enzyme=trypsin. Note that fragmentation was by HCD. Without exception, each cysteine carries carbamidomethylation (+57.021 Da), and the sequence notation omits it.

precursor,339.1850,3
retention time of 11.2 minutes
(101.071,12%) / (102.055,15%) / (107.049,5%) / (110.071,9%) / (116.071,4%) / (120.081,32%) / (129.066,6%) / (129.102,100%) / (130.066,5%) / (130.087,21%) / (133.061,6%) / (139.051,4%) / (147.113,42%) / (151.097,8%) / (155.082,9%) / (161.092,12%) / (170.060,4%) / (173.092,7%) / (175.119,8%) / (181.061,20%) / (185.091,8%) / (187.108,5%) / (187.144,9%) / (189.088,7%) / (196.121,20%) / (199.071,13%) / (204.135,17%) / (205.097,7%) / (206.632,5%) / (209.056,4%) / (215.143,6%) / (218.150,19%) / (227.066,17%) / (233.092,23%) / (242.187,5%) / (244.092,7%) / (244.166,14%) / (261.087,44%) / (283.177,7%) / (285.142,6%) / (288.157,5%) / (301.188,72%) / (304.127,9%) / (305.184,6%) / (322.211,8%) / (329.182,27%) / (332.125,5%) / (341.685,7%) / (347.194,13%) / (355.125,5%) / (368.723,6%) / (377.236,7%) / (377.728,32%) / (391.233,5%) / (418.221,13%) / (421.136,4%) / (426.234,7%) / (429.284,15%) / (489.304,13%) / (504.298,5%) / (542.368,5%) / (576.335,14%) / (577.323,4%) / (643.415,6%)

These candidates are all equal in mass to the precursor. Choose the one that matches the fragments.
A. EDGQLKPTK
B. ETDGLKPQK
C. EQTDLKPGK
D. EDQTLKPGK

Answer: D
The matched b and y ions number 1 for A, 1 for B, 7 for C and 9 for D.

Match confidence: confident
Annotated peaks: immonium Q = 101.071, a1 = 102.055, y1-H2O = 129.102, y1-NH3 = 130.087, y1 = 147.113, y3++ = 151.097, y2-NH3 = 187.108, y2 = 204.135, y4-NH3++ = 206.632, y4++ = 215.143, b2-H2O = 227.066, y3-H2O = 283.177, y3 = 301.188, y6++ = 322.211, b3-H2O = 355.125, y7-H2O++ = 377.236, y7-NH3++ = 377.728, y4 = 429.284, y5 = 542.368, y6 = 643.415